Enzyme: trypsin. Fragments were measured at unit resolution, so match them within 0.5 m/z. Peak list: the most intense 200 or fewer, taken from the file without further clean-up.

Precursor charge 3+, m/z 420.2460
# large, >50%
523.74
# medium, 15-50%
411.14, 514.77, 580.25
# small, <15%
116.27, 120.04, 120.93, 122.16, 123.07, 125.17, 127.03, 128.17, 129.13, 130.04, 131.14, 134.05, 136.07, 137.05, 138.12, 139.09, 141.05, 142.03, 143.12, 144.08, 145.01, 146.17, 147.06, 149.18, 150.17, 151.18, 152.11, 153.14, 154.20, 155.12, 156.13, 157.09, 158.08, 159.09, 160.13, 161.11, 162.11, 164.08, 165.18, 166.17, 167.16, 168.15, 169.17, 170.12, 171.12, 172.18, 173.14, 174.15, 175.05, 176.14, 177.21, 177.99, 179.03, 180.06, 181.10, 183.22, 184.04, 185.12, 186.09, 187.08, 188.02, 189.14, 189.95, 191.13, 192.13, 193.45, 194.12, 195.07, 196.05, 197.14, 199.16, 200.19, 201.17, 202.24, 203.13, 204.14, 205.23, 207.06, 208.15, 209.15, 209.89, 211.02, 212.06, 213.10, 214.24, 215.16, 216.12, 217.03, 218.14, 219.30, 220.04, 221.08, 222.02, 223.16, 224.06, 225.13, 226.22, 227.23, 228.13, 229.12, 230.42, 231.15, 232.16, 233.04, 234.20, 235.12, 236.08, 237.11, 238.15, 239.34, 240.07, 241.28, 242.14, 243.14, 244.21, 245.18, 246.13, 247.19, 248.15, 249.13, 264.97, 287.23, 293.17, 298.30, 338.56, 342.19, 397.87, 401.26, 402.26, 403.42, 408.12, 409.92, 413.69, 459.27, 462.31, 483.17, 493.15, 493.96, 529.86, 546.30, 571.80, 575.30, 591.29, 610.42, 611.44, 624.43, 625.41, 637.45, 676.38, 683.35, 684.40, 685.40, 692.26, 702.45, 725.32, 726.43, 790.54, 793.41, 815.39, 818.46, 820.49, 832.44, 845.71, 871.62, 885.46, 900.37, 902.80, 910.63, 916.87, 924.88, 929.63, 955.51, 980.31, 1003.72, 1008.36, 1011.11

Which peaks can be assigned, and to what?
483.17  y4
409.92  y7++
459.27  y8++
523.74  y9++
213.10  b2
137.05  y1-H2O
514.77  y9-H2O++
185.12  a2
580.25  y5 or y10++

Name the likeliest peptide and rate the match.
VIEVTHPIQSK[Label:13C(6)15N(2)]
Posterior probability: 0.99
Lower-ranked matches: nothing close

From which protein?
Riboflavin biosynthesis protein (ribF, A0A0H3K8A3), residues 3 to 13.